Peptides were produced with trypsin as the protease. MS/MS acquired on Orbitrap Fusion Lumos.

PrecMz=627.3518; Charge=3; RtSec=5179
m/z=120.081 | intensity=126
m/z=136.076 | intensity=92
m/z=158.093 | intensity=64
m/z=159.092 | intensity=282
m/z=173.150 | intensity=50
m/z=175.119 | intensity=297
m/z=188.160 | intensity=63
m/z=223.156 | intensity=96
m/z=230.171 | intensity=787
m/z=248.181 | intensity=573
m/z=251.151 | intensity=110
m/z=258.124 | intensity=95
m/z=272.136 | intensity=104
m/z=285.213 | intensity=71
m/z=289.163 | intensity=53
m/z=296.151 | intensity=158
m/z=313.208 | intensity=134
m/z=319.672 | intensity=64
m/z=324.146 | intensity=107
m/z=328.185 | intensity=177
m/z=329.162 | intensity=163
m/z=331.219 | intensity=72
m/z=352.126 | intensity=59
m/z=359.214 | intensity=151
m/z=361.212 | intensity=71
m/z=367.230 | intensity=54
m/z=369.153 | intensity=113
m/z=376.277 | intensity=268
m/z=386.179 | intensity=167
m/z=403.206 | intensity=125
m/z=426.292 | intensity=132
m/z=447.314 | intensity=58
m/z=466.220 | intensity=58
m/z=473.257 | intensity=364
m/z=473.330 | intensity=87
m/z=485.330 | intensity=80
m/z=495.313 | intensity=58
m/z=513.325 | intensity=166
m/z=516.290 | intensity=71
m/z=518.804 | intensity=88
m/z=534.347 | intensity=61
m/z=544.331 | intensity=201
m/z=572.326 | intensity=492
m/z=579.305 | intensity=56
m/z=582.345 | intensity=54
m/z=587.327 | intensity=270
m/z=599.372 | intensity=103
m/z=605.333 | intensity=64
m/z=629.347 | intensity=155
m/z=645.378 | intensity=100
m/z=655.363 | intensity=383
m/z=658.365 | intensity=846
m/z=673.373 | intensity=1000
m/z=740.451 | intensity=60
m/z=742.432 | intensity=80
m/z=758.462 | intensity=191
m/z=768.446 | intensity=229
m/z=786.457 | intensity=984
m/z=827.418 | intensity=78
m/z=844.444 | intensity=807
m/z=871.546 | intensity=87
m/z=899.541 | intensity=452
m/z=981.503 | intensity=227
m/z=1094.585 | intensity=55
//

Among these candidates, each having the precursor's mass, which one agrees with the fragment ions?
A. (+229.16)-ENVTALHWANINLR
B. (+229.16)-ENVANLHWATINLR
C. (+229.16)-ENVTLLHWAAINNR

Answer C: (+229.16)-ENVTLLHWAAINNR. Looking at matched b and y ions, we get 5 for A, 4 for B and 16 for C.

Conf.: very high, 99%
Fragment matches: 673.373: b4, 786.457: b5, 658.365: y6, 844.444: y7, 230.171: whole tag, 572.326: b3, 899.541: b6, 655.363: b4-H2O, 473.257: b2, 175.119: y1, 159.092: imm W, 587.327: y5, 768.446: b5-H2O, 981.503: y8, 544.331: a3, 758.462: a5, 386.179: y3-NH3, 329.162: int. WAA, 296.151: int. HW-CO, 359.214: b1, 403.206: y3, 251.151: int. LH, 324.146: int. HW, 272.136: y2-NH3, 645.378: a4, 223.156: int. LH-CO, 258.124: int. WA, 518.804: b7^2, 871.546: a6, 827.418: y7-NH3, 331.219: a1, 516.290: y4, 158.093: y1-NH3, 466.220: int. HWAA, 1094.585: y9, 289.163: y2